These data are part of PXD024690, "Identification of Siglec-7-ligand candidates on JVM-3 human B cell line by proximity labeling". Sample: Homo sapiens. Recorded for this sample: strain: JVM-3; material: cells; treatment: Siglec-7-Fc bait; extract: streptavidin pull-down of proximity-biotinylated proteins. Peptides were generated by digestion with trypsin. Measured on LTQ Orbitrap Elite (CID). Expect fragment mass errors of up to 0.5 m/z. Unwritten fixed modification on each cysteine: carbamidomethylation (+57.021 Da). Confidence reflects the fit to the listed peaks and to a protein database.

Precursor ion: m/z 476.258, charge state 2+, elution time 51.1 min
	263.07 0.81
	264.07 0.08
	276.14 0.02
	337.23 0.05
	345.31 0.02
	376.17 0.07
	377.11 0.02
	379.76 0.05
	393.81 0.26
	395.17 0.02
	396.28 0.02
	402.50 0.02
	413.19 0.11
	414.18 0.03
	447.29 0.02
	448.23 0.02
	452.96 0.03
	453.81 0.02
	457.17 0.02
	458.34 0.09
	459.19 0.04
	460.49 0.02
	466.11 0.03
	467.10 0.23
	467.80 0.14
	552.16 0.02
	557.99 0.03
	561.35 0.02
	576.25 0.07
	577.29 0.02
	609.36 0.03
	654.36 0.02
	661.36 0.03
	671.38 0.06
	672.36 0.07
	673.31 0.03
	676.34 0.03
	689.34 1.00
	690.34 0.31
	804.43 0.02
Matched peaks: 263.07 y2+, 376.17 y3+, 676.34 y5+, 276.14 b2+, 413.19 b3+, 576.25 b4+, 689.34 b5+, 393.81 b6++, 395.17 b3-H2O+, 671.38 b5-H2O+, 672.36 b5-NH3+, 661.36 a5+, 467.10 precursor-H2O++, 377.11 y3+ iso1, 414.18 b3+ iso1, 577.29 b4+ iso1, 673.31 b5-NH3+ iso1, 690.34 b5+ iso1
Candidates:
1. KFHYLPF 0.98
Mods: none | Monoisotopic mass: 950.5014 Da | Intensity explained: 80% | Measured neutral mass: 950.501 Da | Order taken from the database: K1-F2